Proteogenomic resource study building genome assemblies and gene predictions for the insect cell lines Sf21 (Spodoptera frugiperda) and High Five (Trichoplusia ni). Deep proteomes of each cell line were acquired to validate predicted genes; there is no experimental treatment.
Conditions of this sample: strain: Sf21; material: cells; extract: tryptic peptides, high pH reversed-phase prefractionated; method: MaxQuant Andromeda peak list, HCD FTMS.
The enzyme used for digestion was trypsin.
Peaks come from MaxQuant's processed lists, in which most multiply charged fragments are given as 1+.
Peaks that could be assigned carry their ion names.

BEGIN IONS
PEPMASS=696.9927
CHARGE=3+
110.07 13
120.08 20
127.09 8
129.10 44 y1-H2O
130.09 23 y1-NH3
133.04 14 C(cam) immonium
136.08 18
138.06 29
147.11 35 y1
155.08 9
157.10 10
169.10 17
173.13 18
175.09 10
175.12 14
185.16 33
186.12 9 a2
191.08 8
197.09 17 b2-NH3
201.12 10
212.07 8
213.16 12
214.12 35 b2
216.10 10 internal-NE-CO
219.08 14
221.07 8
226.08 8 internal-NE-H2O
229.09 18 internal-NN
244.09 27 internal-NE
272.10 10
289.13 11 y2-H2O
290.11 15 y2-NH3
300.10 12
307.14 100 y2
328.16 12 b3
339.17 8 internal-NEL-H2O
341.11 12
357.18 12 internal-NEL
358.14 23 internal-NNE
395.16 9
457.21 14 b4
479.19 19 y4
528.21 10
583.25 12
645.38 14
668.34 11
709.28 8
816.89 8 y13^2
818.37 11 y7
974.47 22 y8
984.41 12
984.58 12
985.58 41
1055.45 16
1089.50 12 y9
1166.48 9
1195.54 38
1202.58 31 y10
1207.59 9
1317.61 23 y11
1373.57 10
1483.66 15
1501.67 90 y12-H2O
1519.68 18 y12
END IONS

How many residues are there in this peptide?
A total of 17 residues.

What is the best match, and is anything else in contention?
  VNNELW[Oxidation]DLDRPLEGDC[Carbamidomethyl]K: 0.90

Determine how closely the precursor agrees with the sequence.
A theoretical m/z of 696.9933 puts the error at -0.9 ppm.

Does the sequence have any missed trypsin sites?
None.